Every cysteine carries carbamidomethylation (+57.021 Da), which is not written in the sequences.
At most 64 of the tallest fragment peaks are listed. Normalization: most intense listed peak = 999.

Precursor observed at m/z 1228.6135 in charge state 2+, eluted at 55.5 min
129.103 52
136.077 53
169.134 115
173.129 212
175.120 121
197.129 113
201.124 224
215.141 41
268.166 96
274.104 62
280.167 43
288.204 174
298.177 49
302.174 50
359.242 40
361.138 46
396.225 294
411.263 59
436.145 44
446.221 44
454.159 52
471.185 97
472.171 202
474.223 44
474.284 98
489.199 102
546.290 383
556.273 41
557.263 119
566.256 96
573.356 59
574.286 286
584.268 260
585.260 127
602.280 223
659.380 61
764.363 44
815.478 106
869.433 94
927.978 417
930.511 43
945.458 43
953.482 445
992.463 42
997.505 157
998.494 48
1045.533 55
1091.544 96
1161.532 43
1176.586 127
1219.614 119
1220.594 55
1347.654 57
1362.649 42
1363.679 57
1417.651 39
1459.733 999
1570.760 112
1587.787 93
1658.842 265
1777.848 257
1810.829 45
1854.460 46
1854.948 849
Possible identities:
1. QSSEGIPVAQPSVMDDIEVWLR (0.99)
Elemental formula: C107H170N28O36S
Intensity explained: 66%
Bond coverage: 13 of 21
Source protein: TOM1-like protein 2 (TOM1L2, Q6ZVM7)
Taxon: Homo sapiens
Neutral mass: 2455.212 Da
Residues whose order the peaks leave open: Q1-G5, P7-V8, P11-V13, I17-E18
Fragment annotation: 1459.73 y12 | 1854.95 y16 | 927.98 y16^2 | 396.23 internal-PVAQ | 574.29 a6 | 1658.84 y14 | 584.27 b6-H2O | 602.28 b6 | 472.17 b5-NH3 | 288.20 y2 | 997.51 b10 | 1176.59 y9 | 585.26 b6-NH3 | 175.12 y1 | 1219.61 parent-H2O^2 | 169.13 internal-PV-CO | 197.13 internal-PV | 1570.76 y13-NH3 | 815.48 y6 | 489.20 b5 | 474.28 y3 | 471.19 b5-H2O | 268.17 internal-GIP | 869.43 b9 | 1587.79 y13 | 274.10 internal-SEG | 573.36 y4 | 1045.53 y8 | 361.14 internal-SSEG | 930.51 y7

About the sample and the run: Source organism: Homo sapiens. Peptides were produced with trypsin as the protease. Fragmentation was done with HCD.